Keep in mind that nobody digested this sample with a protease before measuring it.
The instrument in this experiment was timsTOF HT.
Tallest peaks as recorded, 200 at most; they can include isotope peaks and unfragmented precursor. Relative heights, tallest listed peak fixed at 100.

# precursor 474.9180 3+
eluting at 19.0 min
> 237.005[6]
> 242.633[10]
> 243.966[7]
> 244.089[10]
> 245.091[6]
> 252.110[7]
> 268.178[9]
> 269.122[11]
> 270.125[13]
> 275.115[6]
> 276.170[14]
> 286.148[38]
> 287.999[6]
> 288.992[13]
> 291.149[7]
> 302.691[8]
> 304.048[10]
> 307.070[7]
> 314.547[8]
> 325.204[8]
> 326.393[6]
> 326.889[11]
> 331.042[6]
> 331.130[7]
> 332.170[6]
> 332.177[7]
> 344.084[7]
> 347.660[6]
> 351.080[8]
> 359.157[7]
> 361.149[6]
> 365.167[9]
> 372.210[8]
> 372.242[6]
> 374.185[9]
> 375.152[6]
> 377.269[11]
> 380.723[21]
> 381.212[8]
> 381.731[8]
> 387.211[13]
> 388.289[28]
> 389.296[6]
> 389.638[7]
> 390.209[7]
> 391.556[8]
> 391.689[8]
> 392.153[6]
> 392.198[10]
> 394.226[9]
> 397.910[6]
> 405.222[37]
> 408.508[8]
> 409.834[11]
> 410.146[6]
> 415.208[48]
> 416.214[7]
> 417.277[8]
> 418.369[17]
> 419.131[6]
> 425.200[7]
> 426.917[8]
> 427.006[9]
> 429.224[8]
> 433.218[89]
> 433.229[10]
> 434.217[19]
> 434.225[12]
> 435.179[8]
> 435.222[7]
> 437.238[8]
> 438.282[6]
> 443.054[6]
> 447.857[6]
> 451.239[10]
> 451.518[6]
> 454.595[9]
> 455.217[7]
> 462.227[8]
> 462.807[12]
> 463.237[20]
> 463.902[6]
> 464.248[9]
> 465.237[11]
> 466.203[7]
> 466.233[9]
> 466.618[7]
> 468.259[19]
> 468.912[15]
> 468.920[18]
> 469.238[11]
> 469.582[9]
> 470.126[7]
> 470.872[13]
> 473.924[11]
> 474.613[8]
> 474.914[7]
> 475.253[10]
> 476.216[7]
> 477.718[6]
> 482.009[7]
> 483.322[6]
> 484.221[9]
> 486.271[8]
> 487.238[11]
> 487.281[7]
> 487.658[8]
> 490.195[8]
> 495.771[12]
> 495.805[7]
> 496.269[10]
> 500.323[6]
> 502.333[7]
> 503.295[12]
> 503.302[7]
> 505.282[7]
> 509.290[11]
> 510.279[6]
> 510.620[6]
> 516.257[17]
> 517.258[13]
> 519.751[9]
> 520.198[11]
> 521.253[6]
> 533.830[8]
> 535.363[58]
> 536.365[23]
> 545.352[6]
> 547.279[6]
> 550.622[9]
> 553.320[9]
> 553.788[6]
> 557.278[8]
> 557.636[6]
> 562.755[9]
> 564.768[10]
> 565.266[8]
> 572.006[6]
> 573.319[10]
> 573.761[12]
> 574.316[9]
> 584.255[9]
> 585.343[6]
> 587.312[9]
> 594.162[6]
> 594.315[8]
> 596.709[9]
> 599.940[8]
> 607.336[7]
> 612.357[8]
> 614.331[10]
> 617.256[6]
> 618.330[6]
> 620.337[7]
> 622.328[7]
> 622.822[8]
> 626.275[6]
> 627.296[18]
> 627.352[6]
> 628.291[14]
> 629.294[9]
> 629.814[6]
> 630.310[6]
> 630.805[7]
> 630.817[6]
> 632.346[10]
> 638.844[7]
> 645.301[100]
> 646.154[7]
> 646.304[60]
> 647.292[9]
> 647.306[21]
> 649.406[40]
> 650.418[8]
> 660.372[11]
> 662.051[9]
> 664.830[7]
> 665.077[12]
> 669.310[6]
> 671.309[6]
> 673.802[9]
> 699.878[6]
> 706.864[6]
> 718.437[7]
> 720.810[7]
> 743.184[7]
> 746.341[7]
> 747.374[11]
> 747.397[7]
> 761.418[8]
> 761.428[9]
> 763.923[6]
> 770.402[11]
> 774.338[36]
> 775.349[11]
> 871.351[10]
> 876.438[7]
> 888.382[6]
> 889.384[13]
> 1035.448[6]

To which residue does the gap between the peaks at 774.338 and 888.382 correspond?
gap=114.044; residue=asparagine (N); residue mass=114.043

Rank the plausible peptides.
ERFPDENFKLK (confident)

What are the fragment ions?
- 388.29: y3
- 535.36: y4
- 268.18: y4(2+)
- 649.41: y5
- 325.20: y5(2+)
- 495.77: y8(2+)
- 286.15: b2
- 433.22: b3
- 645.30: b5
- 774.34: b6
- 888.38: b7
- 1035.45: b8
- 761.42: y6-NH3
- 380.72: y6-H2O(2+)
- 381.21: y6-NH3(2+)
- 876.44: y7-NH3
- 638.84: y10-NH3(2+)
- 269.12: b2-NH3
- 415.21: b3-H2O
- 627.30: b5-H2O
- 871.35: b7-NH3
- 573.76: b9-NH3(2+)
- 629.81: b10-H2O(2+)
- 630.31: b10-NH3(2+)
- 405.22: a3
- 746.34: a6
- 468.91: p-H2O(3+)
- 469.24: p-NH3(3+)
- 474.91: p(3+)
- 276.17: internal-FK
- 503.30: internal-NFKL
- 516.26: internal-RFPD
- 389.30: y3 isotope
- 416.21: b3-H2O isotope
- 434.23: b3 isotope
- 475.25: p(3+) isotope
- 496.27: y8(2+) isotope
- 536.37: y4 isotope
- 630.82: b10-NH3(2+) isotope
- 646.30: b5 isotope
- 647.31: b5 2nd isotope

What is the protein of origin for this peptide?
Peptidyl-prolyl cis-trans isomerase B (Ppib, P24369), residues 121 to 131.